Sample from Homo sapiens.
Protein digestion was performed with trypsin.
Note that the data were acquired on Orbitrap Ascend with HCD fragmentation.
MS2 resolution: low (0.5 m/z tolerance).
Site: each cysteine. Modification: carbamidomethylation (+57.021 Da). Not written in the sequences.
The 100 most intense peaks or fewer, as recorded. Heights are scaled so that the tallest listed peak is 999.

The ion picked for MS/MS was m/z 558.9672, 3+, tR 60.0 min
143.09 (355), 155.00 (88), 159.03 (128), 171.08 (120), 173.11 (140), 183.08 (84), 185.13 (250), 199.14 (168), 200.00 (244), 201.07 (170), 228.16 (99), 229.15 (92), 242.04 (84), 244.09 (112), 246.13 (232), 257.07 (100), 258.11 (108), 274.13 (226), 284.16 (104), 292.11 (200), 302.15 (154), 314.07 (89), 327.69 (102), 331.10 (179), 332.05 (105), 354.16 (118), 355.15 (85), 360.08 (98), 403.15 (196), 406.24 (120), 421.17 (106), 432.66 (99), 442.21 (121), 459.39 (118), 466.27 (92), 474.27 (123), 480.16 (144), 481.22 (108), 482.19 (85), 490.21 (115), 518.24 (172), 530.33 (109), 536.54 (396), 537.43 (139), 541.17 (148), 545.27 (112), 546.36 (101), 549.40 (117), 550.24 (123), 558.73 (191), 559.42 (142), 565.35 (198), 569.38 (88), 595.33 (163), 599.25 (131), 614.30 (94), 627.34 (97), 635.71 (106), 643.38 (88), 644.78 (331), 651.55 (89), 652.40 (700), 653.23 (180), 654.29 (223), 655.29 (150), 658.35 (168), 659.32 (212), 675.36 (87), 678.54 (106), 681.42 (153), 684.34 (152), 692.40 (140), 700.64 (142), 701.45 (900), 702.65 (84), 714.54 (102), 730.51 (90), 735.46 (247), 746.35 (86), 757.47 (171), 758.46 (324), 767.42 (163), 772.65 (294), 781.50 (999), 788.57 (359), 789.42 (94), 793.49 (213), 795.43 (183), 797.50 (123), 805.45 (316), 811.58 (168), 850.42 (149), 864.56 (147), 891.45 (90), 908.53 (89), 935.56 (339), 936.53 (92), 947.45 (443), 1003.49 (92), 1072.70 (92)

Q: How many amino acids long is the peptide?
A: 13 residues in total.

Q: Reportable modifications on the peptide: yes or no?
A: Yes, it is modified: a heavy SILAC label on K8 and a heavy SILAC label on R13.

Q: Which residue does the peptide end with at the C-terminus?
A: R, that is, arginine.

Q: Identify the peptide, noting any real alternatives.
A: ICLTDHFK[Label:13C(6)15N(2)]PLWAR[Label:13C(6)15N(4)], 0.99

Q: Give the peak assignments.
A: y1 (185.13), y3 (442.21), y5 (652.40), y6 (788.57), y7 (935.56), y8 (1072.70), y8^2 (536.54), y10^2 (644.78), y11^2 (701.45), y12^2 (781.50), b2 (274.13), a2 (246.13), imm W (159.03), y5 13C (653.23), y6 13C (789.42), y7 13C (936.53)

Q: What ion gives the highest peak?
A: Ion y12^2 is the peak at m/z 781.50: the last 12 residues (CLTDHFKPLWAR), charge 2+.

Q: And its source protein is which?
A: Ubiquitin-fold modifier-conjugating enzyme 1 (UFC1, Q9Y3C8), residues 115 to 127.